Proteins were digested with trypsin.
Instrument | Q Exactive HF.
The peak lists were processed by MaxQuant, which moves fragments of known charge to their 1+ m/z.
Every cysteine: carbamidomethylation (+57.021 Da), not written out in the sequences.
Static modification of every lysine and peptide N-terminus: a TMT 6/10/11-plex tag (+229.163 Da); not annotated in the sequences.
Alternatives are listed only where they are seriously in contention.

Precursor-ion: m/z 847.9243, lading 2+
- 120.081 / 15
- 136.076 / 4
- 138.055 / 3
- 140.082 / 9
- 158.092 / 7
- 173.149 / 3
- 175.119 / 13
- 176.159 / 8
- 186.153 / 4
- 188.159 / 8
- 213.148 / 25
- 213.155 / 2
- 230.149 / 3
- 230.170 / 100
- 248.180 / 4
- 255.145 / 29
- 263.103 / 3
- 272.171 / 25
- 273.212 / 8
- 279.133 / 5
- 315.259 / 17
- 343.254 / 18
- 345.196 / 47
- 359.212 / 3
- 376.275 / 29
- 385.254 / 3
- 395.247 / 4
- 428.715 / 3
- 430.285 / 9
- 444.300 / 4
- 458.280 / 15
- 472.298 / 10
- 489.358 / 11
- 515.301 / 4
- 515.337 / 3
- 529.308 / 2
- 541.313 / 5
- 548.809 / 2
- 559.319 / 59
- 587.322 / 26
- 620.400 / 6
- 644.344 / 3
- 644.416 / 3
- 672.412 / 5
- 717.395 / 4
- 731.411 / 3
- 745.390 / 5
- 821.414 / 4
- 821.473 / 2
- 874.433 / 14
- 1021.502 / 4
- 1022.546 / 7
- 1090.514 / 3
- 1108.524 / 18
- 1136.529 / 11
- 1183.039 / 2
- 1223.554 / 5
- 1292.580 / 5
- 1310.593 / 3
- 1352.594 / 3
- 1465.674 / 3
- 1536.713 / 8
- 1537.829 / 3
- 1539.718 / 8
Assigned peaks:
imm. F 120.08
y1-NH3 158.09
y1 175.12
intact tag 230.17
y2-NH3 255.15
internal-FD 263.10
y2 272.17
a1 315.26
b1 343.25
y3 385.25
a2 444.30
b2 472.30
y5-H2O 541.31
y5 559.32
b3 587.32
b4 644.34
a5 717.40
b5 745.39
y7 821.41
b6 874.43
b7 1021.50
y10-H2O 1090.51
y10 1108.52
b8 1136.53
b9 1223.55
b10-H2O 1292.58
b10 1310.59
y12 1352.59
Candidates, best first: {"LEDGTEFDSSIPR": "99%"}
Modifications: only the fixed ones
Calculated monoisotopic mass: 1693.8362 Da
Error: -1.3 ppm
Cleavages seen: 12 of 12
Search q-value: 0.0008
Neutral mass: 1693.834 Da